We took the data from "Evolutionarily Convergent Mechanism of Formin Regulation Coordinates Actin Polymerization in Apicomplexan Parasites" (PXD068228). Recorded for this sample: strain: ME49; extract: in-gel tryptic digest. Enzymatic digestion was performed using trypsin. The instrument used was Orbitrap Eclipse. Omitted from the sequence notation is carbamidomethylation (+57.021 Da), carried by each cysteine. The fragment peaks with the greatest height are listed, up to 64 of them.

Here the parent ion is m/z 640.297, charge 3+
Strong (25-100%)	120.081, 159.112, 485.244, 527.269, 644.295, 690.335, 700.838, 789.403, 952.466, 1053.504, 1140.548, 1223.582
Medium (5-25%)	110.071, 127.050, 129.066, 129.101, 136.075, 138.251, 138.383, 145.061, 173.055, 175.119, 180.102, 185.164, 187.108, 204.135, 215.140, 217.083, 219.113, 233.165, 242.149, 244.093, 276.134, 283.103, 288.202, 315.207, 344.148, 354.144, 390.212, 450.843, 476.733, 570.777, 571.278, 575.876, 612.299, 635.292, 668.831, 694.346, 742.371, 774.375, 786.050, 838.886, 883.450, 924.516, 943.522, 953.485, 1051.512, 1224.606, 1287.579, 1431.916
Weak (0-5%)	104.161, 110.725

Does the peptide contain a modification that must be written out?
Reportable modification: yes; oxidation on M8.

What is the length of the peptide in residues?
17 residues.

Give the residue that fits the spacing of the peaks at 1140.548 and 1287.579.
That is a gap of 147.031, so it matches methionine (M) with oxidation (residue mass 147.035).

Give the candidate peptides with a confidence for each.
  GDAGAFLM(+15.99)STYVYHNTR [0.99]

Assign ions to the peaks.
110.071: Imm-H
120.081: Imm-F
129.066: internal AG
136.075: Imm-Y
145.061: a_2
173.055: b_2
175.119: y_1
219.113: internal AF
244.093: b_3
276.134: internal GAF
283.103: b_4-H2O
354.144: b_5-H2O
390.212: y_3
476.733: y_7++
527.269: y_4
570.777: y_9++
571.278: y_9++ isotope
612.299: y_10-CH4SO++
635.292: y_10-H2O++
644.295: y_10++
690.335: y_5
700.838: y_11++
742.371: y_12-CH4SO++
774.375: y_12++
789.403: y_6
952.466: y_7
1053.504: y_8
1140.548: y_9
1223.582: y_10-CH4SO
1287.579: y_10

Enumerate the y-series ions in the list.
y1, y3, y4, y5, y6, y7, y8, y9, y10, y11 and y12.

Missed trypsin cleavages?
Missed cleavages: none.